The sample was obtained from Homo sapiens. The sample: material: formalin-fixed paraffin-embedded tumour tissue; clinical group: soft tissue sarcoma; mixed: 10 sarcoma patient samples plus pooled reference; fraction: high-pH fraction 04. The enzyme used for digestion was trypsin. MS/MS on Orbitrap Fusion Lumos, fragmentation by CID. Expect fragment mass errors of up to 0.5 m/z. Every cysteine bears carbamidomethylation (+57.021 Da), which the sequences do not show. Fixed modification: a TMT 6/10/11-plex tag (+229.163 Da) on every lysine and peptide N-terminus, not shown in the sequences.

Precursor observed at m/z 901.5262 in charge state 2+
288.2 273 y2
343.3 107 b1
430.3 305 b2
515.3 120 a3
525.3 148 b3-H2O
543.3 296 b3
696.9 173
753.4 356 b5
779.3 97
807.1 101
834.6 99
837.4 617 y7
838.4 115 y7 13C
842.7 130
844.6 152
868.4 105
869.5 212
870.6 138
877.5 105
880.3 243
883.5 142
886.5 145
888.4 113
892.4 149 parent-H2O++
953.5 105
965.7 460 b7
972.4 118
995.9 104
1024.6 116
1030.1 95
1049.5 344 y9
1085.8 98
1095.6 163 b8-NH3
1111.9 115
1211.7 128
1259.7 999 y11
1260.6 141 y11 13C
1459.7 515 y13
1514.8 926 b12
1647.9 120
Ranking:
  ISLPLPN[Deamidated]FSSLN[Deamidated]LR, probability 0.80
Measured neutral mass: 1801.038 Da